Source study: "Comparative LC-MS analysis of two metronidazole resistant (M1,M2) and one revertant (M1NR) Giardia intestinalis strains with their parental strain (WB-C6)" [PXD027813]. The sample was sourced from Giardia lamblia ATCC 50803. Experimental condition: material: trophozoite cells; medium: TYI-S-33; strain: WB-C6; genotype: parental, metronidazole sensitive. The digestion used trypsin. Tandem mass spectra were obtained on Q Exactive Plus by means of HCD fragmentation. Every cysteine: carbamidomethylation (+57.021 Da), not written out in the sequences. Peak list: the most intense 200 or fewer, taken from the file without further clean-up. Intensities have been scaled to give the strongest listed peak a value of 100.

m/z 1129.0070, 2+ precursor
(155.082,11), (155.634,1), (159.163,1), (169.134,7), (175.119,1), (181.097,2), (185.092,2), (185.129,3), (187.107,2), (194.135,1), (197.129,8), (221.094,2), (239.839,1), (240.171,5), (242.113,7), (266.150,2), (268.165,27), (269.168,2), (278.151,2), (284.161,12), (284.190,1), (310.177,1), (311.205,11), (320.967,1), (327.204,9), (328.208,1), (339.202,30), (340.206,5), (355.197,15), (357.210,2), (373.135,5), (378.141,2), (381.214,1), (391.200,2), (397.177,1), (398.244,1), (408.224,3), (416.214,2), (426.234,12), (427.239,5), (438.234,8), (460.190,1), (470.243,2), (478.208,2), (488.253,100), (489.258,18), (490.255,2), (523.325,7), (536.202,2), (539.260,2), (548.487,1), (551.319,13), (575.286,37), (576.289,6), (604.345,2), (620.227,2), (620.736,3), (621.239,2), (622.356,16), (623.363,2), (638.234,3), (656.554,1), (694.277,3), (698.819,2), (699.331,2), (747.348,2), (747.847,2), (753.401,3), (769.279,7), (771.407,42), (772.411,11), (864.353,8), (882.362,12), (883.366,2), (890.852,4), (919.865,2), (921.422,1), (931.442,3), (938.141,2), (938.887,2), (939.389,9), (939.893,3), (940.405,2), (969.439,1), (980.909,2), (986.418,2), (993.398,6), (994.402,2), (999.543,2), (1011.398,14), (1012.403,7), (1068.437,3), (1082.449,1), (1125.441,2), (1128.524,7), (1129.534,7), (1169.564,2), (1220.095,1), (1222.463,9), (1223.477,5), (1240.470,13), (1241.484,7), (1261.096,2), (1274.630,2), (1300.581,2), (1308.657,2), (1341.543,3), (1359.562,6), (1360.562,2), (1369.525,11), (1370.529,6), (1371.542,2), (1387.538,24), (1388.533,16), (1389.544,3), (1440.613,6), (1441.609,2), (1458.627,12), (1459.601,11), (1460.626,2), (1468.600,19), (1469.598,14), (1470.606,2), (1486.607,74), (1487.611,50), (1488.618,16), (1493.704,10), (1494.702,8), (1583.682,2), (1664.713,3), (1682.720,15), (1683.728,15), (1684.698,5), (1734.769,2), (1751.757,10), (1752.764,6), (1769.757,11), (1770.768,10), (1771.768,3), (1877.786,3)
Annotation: 221.094 -> y2 | 391.200 -> y4 | 488.253 -> y5 | 575.286 -> y6 | 771.407 -> y8 | 478.208 -> b5 | 638.234 -> b6 | 769.279 -> b7 | 882.362 -> b8 | 1011.398 -> b9 | 1068.437 -> b10 | 1125.441 -> b11 | 1240.470 -> b12 | 620.736 -> b12^2+ | 1387.538 -> b13 | 694.277 -> b13^2+ | 1486.607 -> b14 | 1583.682 -> b15 | 1682.720 -> b16 | 1769.757 -> b17 | 753.401 -> y8-H2O | 999.543 -> y10-H2O | 460.190 -> b5-H2O | 620.227 -> b6-H2O | 864.353 -> b8-H2O | 993.398 -> b9-H2O | 1222.463 -> b12-H2O | 1369.525 -> b13-H2O | 1468.600 -> b14-H2O | 1664.713 -> b16-H2O | 1751.757 -> b17-H2O | 155.082 -> internal-GP | 169.134 -> internal-VP-CO | 185.092 -> internal-SP | 185.129 -> internal-LA | 187.107 -> internal-VS | 197.129 -> internal-VP | 242.113 -> internal-SPG | 266.150 -> internal-PVS-H2O | 268.165 -> internal-PGL | 284.161 -> internal-PVS | 339.202 -> internal-PGLA | 355.197 -> internal-SPGL | 381.214 -> internal-PVSP | 438.234 -> internal-PVSPG | 551.319 -> internal-PVSPGL | 269.168 -> internal-PGL M+1 | 340.206 -> internal-PGLA M+1 | 489.258 -> y5 M+1 | 576.289 -> y6 M+1 | 621.239 -> b12^2+ M+1 | 772.411 -> y8 M+1 | 883.366 -> b8 M+1 | 994.402 -> b9-H2O M+1 | 1012.403 -> b9 M+1 | 1241.484 -> b12 M+1 | 1370.529 -> b13-H2O M+1 | 1371.542 -> b13-H2O M+2 | 1388.533 -> b13 M+1 | 1389.544 -> b13 M+2 | 1469.598 -> b14-H2O M+1 | 1470.606 -> b14-H2O M+2 | 1487.611 -> b14 M+1 | 1488.618 -> b14 M+2 | 1683.728 -> b16 M+1 | 1752.764 -> b17-H2O M+1 | 1770.768 -> b17 M+1 | 1771.768 -> b17 M+2
Best candidate: EGGPHCMLEGGDFVPVSPGLAM
How sure: 0.99
Elemental formula: C97H149N25O31S3; Precursor mass error: -0.8 ppm; Matched intensity: 76%; Protein: Arginine deiminase (GL50803_00112103, E2RU36); Specificity: one end was not made by the enzyme